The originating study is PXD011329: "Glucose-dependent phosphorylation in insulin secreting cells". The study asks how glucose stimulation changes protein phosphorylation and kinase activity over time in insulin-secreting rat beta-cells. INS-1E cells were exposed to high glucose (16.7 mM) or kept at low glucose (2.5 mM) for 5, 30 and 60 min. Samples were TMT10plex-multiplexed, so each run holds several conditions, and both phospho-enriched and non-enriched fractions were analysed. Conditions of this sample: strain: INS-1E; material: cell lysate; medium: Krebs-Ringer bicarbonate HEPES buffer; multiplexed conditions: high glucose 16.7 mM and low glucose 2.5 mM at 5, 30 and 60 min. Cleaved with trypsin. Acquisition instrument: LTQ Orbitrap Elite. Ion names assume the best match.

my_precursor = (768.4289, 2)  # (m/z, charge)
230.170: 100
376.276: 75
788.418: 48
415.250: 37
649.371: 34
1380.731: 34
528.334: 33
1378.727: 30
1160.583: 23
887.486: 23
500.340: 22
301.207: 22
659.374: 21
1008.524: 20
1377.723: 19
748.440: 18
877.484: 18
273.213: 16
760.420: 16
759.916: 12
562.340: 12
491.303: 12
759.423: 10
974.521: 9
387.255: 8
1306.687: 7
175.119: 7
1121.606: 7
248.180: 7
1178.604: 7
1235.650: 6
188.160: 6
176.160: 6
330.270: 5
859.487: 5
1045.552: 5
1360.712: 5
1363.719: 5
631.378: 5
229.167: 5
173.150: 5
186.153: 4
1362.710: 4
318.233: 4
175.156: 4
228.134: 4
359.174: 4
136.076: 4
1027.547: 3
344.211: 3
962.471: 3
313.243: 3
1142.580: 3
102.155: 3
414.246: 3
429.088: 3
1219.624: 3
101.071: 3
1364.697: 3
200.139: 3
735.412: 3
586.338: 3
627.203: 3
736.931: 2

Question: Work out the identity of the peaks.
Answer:
y1 376.276
y2 491.303
y3 562.340
y4 649.371
y5 748.440
y6 877.484
y7 1008.524
y8 1121.606
y9 1235.650
b1 301.207
b2 415.250
b3 528.334
b4 659.374
b5 788.418
b6 887.486
b7 974.521
b8 1045.552
b9 1160.583
b8-H2O 1027.547
b9-H2O 1142.580
a1 273.213
a2 387.255
a3 500.340
a4 631.378
a5 760.420
a6 859.487
p-H2O^2+ 759.423
p-NH3^2+ 759.916
int NL-CO 200.139
int NL 228.134
int NLM 359.174
tag ion 230.170

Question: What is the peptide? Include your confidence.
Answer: [TMT6plex]-ANLMEVSADK[TMT6plex]
Conf.: secure

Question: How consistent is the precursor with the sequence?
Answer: m/z calculated: 768.4288. Resulting error: +0.1 ppm.